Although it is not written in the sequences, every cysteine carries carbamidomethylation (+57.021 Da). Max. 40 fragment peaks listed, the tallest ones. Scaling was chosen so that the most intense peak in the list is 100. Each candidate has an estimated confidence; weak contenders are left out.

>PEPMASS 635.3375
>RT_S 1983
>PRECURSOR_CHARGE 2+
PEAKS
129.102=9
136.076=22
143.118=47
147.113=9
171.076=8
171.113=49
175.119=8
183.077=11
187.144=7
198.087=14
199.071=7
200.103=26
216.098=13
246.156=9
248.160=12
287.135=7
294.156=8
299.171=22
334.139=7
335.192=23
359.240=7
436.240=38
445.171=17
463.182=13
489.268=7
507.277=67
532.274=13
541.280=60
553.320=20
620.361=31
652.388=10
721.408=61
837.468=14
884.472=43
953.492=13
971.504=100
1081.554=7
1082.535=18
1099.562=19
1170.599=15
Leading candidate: VAQSYTIATSTK (99%)
PTMs: none
Theoretical neutral mass: 1268.6612 Da
Bond coverage: 11 of 11
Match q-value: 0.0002
Precursor neutral mass: 1268.660 Da
Stretches of unproven order: none
Interpreted peaks: 147.11: y1, 248.16: y2, 335.19: y3, 436.24: y4, 507.28: y5, 620.36: y6, 721.41: y7, 884.47: y8, 971.50: y9, 1099.56: y10, 1170.60: y11, 171.11: b2, 299.17: b3, 129.10: y1-H2O, 489.27: y5-H2O, 953.49: y9-H2O, 1081.55: y10-H2O, 1082.54: y10-NH3, 541.28: y10-H2O++, 143.12: a2, 198.09: int QS-H2O, 200.10: int AQ, 216.10: int QS, 287.14: int AQS, 136.08: immonium Y

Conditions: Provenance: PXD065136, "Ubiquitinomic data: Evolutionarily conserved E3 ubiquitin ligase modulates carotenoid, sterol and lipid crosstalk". Species sampled: Phaffia rhodozyma. Protease: trypsin. The spectra come from Q Exactive HF-X, and fragmentation was by HCD.